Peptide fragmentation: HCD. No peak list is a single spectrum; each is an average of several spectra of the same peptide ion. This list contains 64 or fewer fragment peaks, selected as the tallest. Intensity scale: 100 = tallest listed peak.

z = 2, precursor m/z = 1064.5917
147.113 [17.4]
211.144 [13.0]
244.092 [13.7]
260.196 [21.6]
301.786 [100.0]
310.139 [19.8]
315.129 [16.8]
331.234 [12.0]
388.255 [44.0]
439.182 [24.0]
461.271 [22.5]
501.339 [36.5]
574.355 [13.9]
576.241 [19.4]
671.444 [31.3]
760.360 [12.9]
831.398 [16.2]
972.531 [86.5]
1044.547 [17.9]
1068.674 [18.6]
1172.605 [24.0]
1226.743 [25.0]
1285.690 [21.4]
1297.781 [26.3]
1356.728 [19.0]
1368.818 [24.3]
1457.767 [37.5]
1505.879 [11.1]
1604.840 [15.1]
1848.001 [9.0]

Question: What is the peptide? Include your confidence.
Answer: IAPPDEHAASAGGLAVGILGALK (99%)

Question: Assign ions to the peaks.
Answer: [(147.113, "y1"), (260.196, "y2"), (310.139, "internal-PPD"), (331.234, "y3"), (388.255, "y4"), (439.182, "internal-PPDE"), (501.339, "y5"), (576.241, "internal-PPDEH"), (671.444, "y7"), (760.360, "b7"), (831.398, "b8"), (972.531, "y21^2"), (1068.674, "y12"), (1226.743, "y14"), (1297.781, "y15"), (1368.818, "y16"), (1505.879, "y17")]

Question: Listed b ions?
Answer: b7 and b8.

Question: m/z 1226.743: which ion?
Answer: That's y14 at m/z 1226.743, in other words the last 14 residues (SAGGLAVGILGALK), charge 1+.